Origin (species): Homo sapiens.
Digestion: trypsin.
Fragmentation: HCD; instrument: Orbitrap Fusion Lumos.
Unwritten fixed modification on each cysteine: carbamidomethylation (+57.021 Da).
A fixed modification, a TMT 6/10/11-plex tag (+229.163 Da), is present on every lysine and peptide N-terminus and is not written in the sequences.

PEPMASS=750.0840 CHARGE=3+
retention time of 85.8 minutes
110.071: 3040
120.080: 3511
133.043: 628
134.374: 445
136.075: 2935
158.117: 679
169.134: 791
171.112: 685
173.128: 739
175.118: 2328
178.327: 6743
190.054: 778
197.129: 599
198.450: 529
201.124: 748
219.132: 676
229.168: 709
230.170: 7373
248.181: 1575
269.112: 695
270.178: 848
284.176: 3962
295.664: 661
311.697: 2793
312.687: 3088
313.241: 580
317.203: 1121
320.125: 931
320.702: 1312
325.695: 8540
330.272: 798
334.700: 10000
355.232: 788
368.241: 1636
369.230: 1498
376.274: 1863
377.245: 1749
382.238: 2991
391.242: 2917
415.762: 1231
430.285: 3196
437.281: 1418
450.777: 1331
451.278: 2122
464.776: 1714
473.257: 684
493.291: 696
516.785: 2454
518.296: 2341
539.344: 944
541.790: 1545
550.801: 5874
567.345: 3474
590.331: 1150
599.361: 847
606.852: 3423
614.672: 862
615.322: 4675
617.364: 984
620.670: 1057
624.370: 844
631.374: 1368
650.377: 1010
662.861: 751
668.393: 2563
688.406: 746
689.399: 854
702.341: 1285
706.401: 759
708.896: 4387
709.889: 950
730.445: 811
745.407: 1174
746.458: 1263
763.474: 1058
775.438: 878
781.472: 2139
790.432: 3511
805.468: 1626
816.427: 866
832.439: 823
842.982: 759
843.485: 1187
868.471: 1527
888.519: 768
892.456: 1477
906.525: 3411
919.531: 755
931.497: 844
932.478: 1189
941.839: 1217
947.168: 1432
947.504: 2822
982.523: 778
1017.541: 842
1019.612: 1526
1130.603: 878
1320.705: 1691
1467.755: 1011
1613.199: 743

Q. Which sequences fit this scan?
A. SLHTLFGDELCKVASL
How sure: firm, 99%
Runners-up: none found

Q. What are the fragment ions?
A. {"b4++": 334.700, "b4-H2O++": 325.695, "cleaved tag": 230.170, "b8++": 550.801, "b9++": 615.322, "b3++": 284.176, "Imm-F": 120.080, "b3": 567.345, "y6": 906.525, "b2": 430.285, "Imm-H": 110.071, "b5-H2O++": 382.238, "b5++": 391.242, "b4": 668.393, "int. CK": 518.296, "b5": 781.472, "b6++": 464.776, "y10": 1320.705, "b8-H2O++": 541.790, "y7": 1019.612, "b1": 317.203, "b5-H2O": 763.474, "b4-H2O": 650.377, "int. CKV": 617.364, "a3": 539.344, "int. FGD": 320.125, "int. LCKV": 730.445, "y6-H2O": 888.519, "b10-H2O++": 662.861, "y2-H2O": 201.124, "int. CKVA": 688.406, "b7++": 493.291, "int. VA": 171.112, "y2": 219.132, "Imm-C(cam)": 133.043}

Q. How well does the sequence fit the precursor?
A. Using the theoretical m/z of 750.0852, one obtains an error of -1.7 ppm.

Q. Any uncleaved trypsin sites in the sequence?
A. Missed after K12; count 1.